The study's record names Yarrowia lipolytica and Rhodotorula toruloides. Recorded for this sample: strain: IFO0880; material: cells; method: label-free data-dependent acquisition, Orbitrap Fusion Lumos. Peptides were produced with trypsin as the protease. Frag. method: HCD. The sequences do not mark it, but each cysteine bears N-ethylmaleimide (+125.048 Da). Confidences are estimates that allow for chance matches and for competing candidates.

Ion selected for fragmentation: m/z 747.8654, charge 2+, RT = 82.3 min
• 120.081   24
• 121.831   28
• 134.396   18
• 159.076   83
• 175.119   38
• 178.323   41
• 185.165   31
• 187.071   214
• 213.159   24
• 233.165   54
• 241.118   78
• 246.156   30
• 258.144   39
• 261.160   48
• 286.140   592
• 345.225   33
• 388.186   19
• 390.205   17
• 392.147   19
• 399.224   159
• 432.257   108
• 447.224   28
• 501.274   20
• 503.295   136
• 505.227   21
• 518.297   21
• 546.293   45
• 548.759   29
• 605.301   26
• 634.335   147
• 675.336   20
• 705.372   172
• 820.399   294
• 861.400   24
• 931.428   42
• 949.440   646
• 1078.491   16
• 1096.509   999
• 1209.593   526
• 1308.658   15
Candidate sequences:
- DAVLFEDAMASVAR, very high, 99%
Mods: none; Elemental formula: C64H103N17O22S; Monoisotopic mass: 1493.7184 Da; Precursor mass error: -1.5 ppm; Bonds covered: 12 of 13; Stretches of unproven order: D1-A2
Peaks accounted for: 175.12 y1, 246.16 y2, 345.23 y3, 432.26 y4, 503.30 y5, 634.34 y6, 705.37 y7, 820.40 y8, 949.44 y9, 1096.51 y10, 548.76 y10++, 1209.59 y11, 605.30 y11++, 1308.66 y12, 187.07 b2, 286.14 b3, 399.22 b4, 546.29 b5, 675.34 b6, 861.40 b8, 931.43 y9-H2O, 1078.49 y10-H2O, 159.08 a2, 258.14 a3, 518.30 a5, 185.17 internal VL-CO, 213.16 internal VL, 233.17 internal LF-CO, 261.16 internal LF, 390.21 internal LFE, 392.15 internal FED, 505.23 internal LFED, 120.08 Imm-F